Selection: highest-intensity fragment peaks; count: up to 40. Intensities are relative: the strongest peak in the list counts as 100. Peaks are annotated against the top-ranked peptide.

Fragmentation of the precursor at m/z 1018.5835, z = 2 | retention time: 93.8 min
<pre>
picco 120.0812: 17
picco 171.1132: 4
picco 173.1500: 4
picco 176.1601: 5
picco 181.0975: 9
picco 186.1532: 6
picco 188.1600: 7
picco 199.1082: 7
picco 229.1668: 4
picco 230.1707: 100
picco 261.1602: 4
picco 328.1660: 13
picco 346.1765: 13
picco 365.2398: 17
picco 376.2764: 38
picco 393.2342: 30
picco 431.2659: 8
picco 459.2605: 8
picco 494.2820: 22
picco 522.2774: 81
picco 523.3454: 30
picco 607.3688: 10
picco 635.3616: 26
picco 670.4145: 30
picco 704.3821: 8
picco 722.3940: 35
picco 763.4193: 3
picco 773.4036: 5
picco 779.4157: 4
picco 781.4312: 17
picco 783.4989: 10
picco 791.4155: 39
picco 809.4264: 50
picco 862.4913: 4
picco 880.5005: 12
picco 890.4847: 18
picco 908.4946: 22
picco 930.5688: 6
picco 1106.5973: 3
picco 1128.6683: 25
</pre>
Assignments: 376.2764 is y1, 523.3454 is y2, 670.4145 is y3, 783.4989 is y4, 930.5688 is y5, 1128.6683 is y7, 393.2342 is b1, 522.2774 is b2, 635.3616 is b3, 722.3940 is b4, 809.4264 is b5, 908.4946 is b6, 1106.5973 is b8, 704.3821 is b4-H2O, 791.4155 is b5-H2O, 890.4847 is b6-H2O, 365.2398 is a1, 494.2820 is a2, 607.3688 is a3, 781.4312 is a5, 880.5005 is a6, 171.1132 is PT-CO internal, 181.0975 is PT-H2O internal, 199.1082 is PT internal, 261.1602 is FL internal, 328.1660 is PTF-H2O internal, 346.1765 is PTF internal, 459.2605 is PTFL internal, 120.0812 is immonium F, 230.1707 is whole tag
Proposed peptide: (+229.16)-YEISSVPTFLFFK(+229.16)
Probability correct: 99%
Other contenders: none
Calculated monoisotopic mass: 2035.1436 Da | Backbone bonds with an ion: 11 of 12 | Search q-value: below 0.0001

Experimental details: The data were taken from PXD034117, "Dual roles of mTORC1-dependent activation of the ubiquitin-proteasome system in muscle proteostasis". Sampled organism(s): Mus musculus. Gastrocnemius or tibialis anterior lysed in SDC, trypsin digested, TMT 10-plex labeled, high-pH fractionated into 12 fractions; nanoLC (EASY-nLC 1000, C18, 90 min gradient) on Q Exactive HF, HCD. Sample details: material: skeletal muscle. The protease here was trypsin. The data come from Q Exactive HF.